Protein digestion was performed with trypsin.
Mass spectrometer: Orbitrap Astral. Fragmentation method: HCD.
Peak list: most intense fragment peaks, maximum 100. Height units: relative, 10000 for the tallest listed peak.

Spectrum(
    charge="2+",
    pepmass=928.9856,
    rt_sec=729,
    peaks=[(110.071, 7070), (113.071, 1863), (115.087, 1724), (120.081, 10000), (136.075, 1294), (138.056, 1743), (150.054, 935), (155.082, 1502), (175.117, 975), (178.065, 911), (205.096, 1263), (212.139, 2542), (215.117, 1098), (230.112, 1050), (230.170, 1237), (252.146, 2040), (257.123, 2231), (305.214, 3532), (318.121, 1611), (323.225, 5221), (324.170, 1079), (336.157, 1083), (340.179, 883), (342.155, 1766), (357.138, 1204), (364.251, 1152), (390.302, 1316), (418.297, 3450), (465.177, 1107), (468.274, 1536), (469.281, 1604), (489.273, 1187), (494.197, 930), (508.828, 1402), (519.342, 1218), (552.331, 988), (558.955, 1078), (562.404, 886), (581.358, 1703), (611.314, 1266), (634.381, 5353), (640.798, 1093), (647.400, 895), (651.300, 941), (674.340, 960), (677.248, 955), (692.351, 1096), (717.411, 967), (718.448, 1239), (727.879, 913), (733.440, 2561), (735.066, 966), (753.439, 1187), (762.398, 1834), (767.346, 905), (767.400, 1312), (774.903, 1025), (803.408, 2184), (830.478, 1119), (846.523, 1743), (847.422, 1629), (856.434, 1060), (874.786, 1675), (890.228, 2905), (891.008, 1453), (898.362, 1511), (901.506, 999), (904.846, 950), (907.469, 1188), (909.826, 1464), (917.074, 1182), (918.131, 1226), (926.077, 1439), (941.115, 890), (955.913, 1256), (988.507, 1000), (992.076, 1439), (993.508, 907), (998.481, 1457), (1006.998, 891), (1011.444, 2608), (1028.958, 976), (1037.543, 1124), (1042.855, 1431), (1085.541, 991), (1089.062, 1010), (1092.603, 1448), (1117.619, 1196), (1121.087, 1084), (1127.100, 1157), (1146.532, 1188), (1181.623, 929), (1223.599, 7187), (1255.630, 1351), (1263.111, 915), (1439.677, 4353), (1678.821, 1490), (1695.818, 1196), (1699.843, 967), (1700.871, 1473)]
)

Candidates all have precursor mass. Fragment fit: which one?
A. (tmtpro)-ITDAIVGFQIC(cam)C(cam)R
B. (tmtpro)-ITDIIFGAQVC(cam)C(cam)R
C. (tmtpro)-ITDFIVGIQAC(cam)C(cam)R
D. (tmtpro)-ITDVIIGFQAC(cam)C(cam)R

D, i.e. (tmtpro)-ITDVIIGFQAC(cam)C(cam)R. The b and y ion matches total 6 for A, 6 for B, 6 for C and 9 for D.

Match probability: 0.99
Explained peaks: {"120.081": "imm F", "175.117": "y1", "305.214": "whole tag", "318.121": "y2-NH3", "390.302": "a1", "418.297": "b1", "519.342": "b2", "677.248": "y5-NH3", "733.440": "b4", "846.523": "b5", "898.362": "y7", "1011.444": "y8", "1223.599": "y10", "1439.677": "y12"}